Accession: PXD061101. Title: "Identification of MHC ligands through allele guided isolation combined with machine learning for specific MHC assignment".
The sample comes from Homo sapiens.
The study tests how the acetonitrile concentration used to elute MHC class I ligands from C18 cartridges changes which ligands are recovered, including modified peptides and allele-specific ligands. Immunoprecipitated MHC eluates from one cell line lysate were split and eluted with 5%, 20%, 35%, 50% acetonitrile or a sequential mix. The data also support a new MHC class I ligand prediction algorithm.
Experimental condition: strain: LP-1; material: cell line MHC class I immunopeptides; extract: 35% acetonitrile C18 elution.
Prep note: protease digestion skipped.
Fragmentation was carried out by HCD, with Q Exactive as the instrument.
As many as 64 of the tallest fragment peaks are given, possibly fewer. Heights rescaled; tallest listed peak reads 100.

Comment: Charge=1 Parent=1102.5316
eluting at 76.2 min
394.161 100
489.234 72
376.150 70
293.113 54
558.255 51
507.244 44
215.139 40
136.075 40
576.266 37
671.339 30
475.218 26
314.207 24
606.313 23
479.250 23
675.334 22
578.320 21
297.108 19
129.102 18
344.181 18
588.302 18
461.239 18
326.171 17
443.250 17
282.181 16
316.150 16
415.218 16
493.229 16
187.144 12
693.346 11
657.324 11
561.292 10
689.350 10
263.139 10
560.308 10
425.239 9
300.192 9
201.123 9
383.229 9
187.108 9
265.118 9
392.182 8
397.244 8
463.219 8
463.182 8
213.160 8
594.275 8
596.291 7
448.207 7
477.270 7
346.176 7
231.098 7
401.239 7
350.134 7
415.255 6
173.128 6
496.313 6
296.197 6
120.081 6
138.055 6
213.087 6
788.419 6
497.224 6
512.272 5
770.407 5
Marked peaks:
- y2, 297.108
- y4, 497.224
- y5, 596.291
- b2, 293.113
- b3, 394.161
- b4, 507.244
- b5, 606.313
- b6, 693.346
- y3-H2O, 392.182
- b4-H2O, 489.234
- b5-H2O, 588.302
- b6-H2O, 675.334
- b7-H2O, 788.419
- a2, 265.118
- a4, 479.250
- a5, 578.320
- int LVS-H2O, 282.181
- int TLV-H2O, 296.197
- int LVS, 300.192
- int TLV, 314.207
- int SLD, 316.150
- int ETL-H2O, 326.171
- int ETL, 344.181
- int TLVS, 401.239
- int VSLD, 415.218
- int ETLV, 443.250
- Y immonium, 136.075
Peptide call: YETLVSLDY
Match probability: 99%
Other contenders: none found
Modified residues: none; Molecular formula: C51H75N9O18; Precursor error: +1.2 ppm; Bond coverage: 6 of 8; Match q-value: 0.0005; Measured neutral mass: 1101.524 Da